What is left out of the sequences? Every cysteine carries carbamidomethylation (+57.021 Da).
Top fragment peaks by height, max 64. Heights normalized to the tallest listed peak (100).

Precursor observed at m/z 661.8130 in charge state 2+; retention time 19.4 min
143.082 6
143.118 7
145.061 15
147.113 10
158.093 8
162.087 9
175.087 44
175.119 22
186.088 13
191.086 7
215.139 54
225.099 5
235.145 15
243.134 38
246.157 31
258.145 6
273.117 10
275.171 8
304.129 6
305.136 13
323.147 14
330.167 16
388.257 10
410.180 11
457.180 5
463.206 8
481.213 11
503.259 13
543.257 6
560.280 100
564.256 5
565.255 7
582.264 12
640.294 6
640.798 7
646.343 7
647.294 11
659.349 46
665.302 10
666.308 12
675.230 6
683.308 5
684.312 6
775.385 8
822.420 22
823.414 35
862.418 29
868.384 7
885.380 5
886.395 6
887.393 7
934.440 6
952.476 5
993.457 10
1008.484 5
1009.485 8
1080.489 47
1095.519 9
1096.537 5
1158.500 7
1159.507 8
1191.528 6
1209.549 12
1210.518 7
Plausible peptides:
1) IESMSEEEIQK - almost certain
Chemical formula: C54H91N13O23S
Monoisotopic mass: 1321.6071 Da
Error: +3.2 ppm
Share of listed intensity explained: 29%
Bonds covered: 8 of 10
Order not shown by the fragments: I1-E2
Fragment assignments: y1 147.113, a2 215.139, b2 243.134, y2-NH3 258.145, y2 275.171, b3 330.167, y3 388.257, y5 646.343, y6 775.385, y7 862.418, y8 993.457, y9 1080.489, b10-H2O 1158.500, b10-H2O M+1 1159.507, y10-H2O 1191.528

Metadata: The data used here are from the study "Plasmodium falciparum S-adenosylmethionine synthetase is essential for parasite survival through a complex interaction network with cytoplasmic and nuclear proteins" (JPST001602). Conditions of this sample: organism: Plasmodium falciparum; strain: NF54; extract: streptavidin pull-down of biotinylated proteins; method: nanoLC-MS/MS Orbitrap Exploris 480 DDA positive mode. Digestion of the proteins employed trypsin. The fragments were produced by HCD.